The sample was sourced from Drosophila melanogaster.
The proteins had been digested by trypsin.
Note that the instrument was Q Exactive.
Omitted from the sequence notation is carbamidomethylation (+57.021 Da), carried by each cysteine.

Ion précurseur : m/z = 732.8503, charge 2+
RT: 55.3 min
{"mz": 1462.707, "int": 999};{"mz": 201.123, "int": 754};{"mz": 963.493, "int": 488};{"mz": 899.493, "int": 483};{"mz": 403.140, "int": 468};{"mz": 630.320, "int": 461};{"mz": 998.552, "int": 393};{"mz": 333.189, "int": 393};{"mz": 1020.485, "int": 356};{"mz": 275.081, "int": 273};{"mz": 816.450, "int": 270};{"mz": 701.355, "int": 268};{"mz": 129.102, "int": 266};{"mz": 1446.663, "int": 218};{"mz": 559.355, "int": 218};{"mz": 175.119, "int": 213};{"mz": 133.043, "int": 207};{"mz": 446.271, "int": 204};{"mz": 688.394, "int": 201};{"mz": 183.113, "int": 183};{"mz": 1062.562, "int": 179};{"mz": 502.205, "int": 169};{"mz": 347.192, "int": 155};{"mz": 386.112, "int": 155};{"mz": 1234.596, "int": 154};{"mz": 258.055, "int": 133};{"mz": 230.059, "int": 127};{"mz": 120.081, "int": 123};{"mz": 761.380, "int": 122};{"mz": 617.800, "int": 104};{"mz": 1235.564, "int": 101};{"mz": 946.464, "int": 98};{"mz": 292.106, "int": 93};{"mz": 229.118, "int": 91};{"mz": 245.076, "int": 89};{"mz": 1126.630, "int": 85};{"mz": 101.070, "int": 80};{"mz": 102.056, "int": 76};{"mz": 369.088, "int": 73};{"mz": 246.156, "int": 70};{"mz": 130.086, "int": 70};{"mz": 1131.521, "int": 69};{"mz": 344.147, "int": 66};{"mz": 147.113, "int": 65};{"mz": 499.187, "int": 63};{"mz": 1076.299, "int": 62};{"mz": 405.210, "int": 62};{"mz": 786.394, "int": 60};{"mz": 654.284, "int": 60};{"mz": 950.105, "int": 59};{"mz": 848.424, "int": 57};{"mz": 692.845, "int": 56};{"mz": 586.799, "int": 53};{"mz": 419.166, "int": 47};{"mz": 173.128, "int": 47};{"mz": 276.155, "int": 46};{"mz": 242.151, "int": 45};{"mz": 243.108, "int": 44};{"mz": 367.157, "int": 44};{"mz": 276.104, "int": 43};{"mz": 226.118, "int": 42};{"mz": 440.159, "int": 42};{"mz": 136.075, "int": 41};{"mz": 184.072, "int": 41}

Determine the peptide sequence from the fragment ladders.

The precursor appears at m/z 732.8503 with charge 2+; its neutral mass is 1463.686 Da.

y ions, from the C-terminus, starting at water plus a proton (19.018):
y1 175.119: +156.101 = R
y2 246.156: +71.037 = A
y3 333.189: +87.033 = S
y4 446.271: +113.082 = L/I
y5 559.355: +113.084 = L/I
y6 688.394: +129.039 = E
y7 816.450: +128.056 = Q
y8 963.493: +147.043 = M(+15.99)
y9 1062.562: +99.069 = V
Step from the final y ion to the whole peptide (MH+): 402.13 = a stretch of undetermined residues

Starting from a proton (1.007), the b series reads from the N-terminus:
b2 275.081: +274.074 = possibly C(+57.02) + N (order not shown)
b3 403.140: +128.059 = Q
b4 502.205: +99.065 = V

So far the sequence reads <274.074>QVM[Oxidation]QELLSAR, with masses in place of the unread parts. Mass does not tell L from I, so L stands for either.

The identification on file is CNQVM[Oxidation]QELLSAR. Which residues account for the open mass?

274.074: C[Carbamidomethyl]N, 274.074 by calculation
The whole peptide comes to 1463.686 Da, against 1463.686 measured.

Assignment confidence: 0.99
Assignments:
  101.070 imm. Q
  102.056 imm. E
  133.043 a1
  175.119 y1
  246.156 y2
  258.055 b2-NH3
  275.081 b2
  333.189 y3
  386.112 b3-NH3
  403.140 b3
  446.271 y4
  502.205 b4
  559.355 y5
  688.394 y6
  816.450 y7
  899.493 y8-CH4SO
  946.464 y8-NH3
  963.493 y8
  1062.562 y9